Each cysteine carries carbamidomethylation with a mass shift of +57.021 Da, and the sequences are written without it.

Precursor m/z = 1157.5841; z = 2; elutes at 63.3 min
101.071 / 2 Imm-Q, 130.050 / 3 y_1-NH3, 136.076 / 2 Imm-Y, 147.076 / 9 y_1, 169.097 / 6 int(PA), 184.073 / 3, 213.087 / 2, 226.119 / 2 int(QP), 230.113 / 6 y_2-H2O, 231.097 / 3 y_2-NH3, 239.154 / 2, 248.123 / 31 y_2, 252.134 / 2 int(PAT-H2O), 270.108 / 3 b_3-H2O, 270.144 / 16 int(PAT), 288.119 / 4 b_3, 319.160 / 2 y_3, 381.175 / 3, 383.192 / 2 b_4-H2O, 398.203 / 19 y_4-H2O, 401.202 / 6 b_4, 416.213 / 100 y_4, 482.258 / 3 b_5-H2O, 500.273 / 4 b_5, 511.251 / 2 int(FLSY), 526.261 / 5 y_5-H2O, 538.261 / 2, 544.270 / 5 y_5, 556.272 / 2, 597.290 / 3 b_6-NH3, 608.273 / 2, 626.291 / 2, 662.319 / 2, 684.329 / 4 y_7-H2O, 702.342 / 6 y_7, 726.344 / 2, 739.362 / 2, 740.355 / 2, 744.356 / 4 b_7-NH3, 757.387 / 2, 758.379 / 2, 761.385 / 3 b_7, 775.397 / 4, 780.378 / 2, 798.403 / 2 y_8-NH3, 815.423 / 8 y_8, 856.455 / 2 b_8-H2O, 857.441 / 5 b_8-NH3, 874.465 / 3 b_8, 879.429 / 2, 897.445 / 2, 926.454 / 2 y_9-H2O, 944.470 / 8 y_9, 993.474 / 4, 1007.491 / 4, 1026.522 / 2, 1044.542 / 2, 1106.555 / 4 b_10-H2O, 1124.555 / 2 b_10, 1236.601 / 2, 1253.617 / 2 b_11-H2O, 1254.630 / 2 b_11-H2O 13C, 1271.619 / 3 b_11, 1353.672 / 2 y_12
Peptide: GTELVNFLSYFVELGTQPATQ
Match confidence: 99%
Mods: none
Formula: C106H160N24O34
Explained intensity: 85%
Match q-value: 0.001
From protein: Apolipoprotein A-II (APOA2, P02652)
Protein positions: 80-100
Taxon: Homo sapiens
Order not fixed by the main ion series: G1-E3, N6-F7, G15-T16

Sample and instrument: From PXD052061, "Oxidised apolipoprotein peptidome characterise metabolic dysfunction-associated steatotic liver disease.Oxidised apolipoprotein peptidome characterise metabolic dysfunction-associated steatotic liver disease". Origin (species): Homo sapiens. The sample: material: serum. Protease: none. The spectra were recorded on Q Exactive.